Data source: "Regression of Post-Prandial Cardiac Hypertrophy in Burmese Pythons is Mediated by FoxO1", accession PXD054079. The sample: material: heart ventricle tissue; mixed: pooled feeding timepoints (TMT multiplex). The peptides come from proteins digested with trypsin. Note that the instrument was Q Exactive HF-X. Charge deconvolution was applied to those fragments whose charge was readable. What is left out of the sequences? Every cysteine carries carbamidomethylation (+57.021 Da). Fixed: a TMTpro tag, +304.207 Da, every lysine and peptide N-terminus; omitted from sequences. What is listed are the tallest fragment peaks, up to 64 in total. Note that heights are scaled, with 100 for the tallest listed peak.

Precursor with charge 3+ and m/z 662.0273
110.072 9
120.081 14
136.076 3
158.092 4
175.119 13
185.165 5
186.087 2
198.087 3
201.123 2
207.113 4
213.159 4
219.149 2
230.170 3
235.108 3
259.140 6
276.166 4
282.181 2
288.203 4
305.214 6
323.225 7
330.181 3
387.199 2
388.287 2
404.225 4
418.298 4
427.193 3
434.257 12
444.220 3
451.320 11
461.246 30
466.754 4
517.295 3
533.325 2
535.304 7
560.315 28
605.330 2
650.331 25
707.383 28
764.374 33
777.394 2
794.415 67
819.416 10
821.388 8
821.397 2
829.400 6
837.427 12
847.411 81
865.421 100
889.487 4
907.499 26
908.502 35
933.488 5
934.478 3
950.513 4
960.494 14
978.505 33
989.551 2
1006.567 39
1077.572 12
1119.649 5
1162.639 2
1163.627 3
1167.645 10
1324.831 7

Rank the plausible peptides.
ETDNTLVLSFVGQTR - 0.99

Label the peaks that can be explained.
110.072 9 ?
120.081 14 imm(F)
136.076 3 ?
158.092 4 y1-NH3
175.119 13 y1
185.165 5 int LV-CO
186.087 2 int GQ
198.087 3 ?
201.123 2 int LS
207.113 4 int SF-CO
213.159 4 int LV
219.149 2 ?
230.170 3 ?
235.108 3 int SF
259.140 6 y2-NH3
276.166 4 y2
282.181 2 ?
288.203 4 ?
305.214 6 intact tag
323.225 7 ?
330.181 3 ?
387.199 2 y3-NH3
388.287 2 ?
404.225 4 y3
418.298 4 ?
427.193 3 ?
434.257 12 b1
444.220 3 y4-NH3
451.320 11 ?
461.246 30 y4
466.754 4 ?
517.295 3 b2-H2O
533.325 2 ?
535.304 7 b2
560.315 28 y5
605.330 2 ?
650.331 25 b3
707.383 28 y6
764.374 33 b4
777.394 2 y7-NH3
794.415 67 y7
819.416 10 ?
821.388 8 ?
821.397 2 ?
829.400 6 ?
837.427 12 a5
847.411 81 b5-H2O
865.421 100 b5
889.487 4 y8-H2O
907.499 26 y8
908.502 35 ?
933.488 5 ?
934.478 3 ?
950.513 4 a6
960.494 14 b6-H2O
978.505 33 b6
989.551 2 ?
1006.567 39 y9
1077.572 12 b7
1119.649 5 y10
1162.639 2 ?
1163.627 3 ?
1167.645 10 ?
1324.831 7 ?

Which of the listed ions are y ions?
y1, y2, y3, y4, y5, y6, y7, y8, y9 and y10.

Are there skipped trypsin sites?
Missed sites: 0.

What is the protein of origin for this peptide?
DNA damage-binding protein 1 (DDB1, A0A9F2RAW5), residues 420 to 434.